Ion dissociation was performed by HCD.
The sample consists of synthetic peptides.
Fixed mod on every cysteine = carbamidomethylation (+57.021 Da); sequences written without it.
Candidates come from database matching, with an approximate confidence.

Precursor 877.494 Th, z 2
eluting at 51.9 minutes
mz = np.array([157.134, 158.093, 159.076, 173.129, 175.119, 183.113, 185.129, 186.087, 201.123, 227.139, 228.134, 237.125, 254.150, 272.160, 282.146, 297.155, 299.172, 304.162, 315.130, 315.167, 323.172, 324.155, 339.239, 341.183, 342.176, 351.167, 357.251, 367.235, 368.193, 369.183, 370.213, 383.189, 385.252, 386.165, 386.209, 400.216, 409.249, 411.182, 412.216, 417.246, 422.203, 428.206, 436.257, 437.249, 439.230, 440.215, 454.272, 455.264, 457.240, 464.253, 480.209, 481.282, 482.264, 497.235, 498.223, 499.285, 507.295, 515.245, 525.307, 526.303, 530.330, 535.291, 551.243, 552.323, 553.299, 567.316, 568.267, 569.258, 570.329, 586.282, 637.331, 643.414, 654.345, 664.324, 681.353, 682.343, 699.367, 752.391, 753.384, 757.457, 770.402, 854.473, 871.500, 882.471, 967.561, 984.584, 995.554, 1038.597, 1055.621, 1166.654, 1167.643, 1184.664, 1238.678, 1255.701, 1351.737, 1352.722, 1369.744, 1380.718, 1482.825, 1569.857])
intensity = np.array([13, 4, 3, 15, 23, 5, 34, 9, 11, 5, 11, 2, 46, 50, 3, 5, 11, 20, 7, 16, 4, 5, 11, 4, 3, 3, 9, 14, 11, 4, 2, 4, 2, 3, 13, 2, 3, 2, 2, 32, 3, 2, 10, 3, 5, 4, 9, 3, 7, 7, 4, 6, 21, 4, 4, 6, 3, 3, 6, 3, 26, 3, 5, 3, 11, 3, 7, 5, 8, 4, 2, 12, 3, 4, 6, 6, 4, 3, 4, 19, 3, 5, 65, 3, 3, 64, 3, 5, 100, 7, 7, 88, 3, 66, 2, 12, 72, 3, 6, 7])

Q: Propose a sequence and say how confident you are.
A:
* LASLNAEALNNLLLER 99%

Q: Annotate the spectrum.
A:
* 175.12 = y1
* 304.16 = y2
* 417.25 = y3
* 530.33 = y4
* 643.41 = y5
* 757.46 = y6
* 871.50 = y7
* 984.58 = y8
* 1055.62 = y9
* 1184.66 = y10
* 1255.70 = y11
* 1369.74 = y12
* 1482.83 = y13
* 1569.86 = y14
* 185.13 = b2
* 272.16 = b3
* 499.29 = b5
* 570.33 = b6
* 699.37 = b7
* 770.40 = b8
* 158.09 = y1-NH3
* 400.22 = y3-NH3
* 854.47 = y7-NH3
* 967.56 = y8-NH3
* 1038.60 = y9-NH3
* 1166.65 = y10-H2O
* 1167.64 = y10-NH3
* 1238.68 = y11-NH3
* 1351.74 = y12-H2O
* 1352.72 = y12-NH3
* 254.15 = b3-H2O
* 367.24 = b4-H2O
* 481.28 = b5-H2O
* 482.26 = b5-NH3
* 553.30 = b6-NH3
* 681.35 = b7-H2O
* 682.34 = b7-NH3
* 752.39 = b8-H2O
* 753.38 = b8-NH3
* 157.13 = a2
* 159.08 = int. AS
* 173.13 = int. SL-CO
* 183.11 = int. SL-H2O
* 186.09 = int. NA
* 201.12 = int. SL
* 228.13 = int. LN
* 297.16 = int. SLN-H2O
* 299.17 = int. LNA
* 315.13 = int. NAE
* 315.17 = int. SLN
* 342.18 = int. LNN
* 386.17 = int. NAEA
* 455.26 = int. LNNL

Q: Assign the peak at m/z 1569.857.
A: The signal at m/z 1569.857 is annotated y14: the last 14 residues (SLNAEALNNLLLER), charge 1+.

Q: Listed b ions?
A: b2, b3, b5, b6, b7 and b8.

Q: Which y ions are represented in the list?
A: y1, y2, y3, y4, y5, y6, y7, y8, y9, y10, y11, y12, y13 and y14.